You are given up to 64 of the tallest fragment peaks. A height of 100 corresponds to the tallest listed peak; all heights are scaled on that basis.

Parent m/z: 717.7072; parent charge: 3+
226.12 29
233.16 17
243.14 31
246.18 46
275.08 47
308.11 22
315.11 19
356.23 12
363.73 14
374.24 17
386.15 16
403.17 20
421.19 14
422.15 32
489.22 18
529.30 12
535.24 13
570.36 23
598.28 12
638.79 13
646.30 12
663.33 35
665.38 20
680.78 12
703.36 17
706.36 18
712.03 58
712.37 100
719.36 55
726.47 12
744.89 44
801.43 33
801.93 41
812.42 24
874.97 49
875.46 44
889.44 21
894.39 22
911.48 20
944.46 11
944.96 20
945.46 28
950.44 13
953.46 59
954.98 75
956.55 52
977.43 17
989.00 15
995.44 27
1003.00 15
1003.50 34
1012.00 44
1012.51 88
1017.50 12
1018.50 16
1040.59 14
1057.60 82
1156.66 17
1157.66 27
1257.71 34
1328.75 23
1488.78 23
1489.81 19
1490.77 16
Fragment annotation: y2 +VK = 246.18, y3 +Q = 374.24, y5 +PV = 570.36, y6 +R = 726.47, y6^2 = 363.73, y8 +TE = 956.55, y9 +T = 1057.60, y9^2 = 529.30, y10 +V = 1156.66, y11 +T = 1257.71, y12 +A = 1328.75, y13 +C[Carbamidomethyl] = 1488.78, y13^2 = 744.89, y14^2 +L = 801.43, y15^2 +F = 874.97, y16^2 +C[Carbamidomethyl] = 954.98, y17^2 +N = 1012.00, b2 +KN = 243.14, b3 +C[Carbamidomethyl] = 403.17, b5 +FL = 663.33, b7 +C[Carbamidomethyl]A = 894.39, b8 +T = 995.44, b10^2 +VT = 598.28, b15^2 = 889.44, b16^2 +Q = 953.46, b17^2 +V = 1003.00, y3-18 = 356.23, y9-17 = 1040.59, y17-17^2 = 1003.50, b2-17 = 226.12, b3-17 = 386.15, b5-17 = 646.30, b8-18 = 977.43, b8-18^2 = 489.22, b16-18^2 = 944.46, b16-17^2 = 944.96, p-17^3 = 712.03, NC[Carbamidomethyl] internal = 275.08, C[Carbamidomethyl]F internal = 308.11, C[Carbamidomethyl]FL internal = 421.19, NC[Carbamidomethyl]F internal = 422.15, NC[Carbamidomethyl]FL internal = 535.24, p-17^3 13C = 712.37, y14^2 13C = 801.93, y15^2 13C = 875.46, b16-17^2 13C = 945.46, y17^2 13C = 1012.51
Top candidate: KNC[Carbamidomethyl]FLC[Carbamidomethyl]ATVTTERPVQVK
Confidence: 0.99
PTMs: carbamidomethylation on C3 and carbamidomethylation on C6 | Chemical formula: C92H155N27O28S2 | Intensity explained: 82% | Cleavages seen: 15 of 17 | Source protein: Exocyst complex component 1 (EXOC1, Q9NV70) | Location: 34-51 | Taxon: Homo sapiens | Precursor neutral mass: 2150.100 Da

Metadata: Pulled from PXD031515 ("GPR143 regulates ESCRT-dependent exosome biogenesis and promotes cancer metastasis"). This one is from Homo sapiens. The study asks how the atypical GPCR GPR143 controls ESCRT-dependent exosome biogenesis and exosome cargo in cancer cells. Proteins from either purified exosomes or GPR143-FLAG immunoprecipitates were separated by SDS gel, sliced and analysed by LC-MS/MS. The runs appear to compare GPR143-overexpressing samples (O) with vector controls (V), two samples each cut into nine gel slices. The instrument was Q Exactive.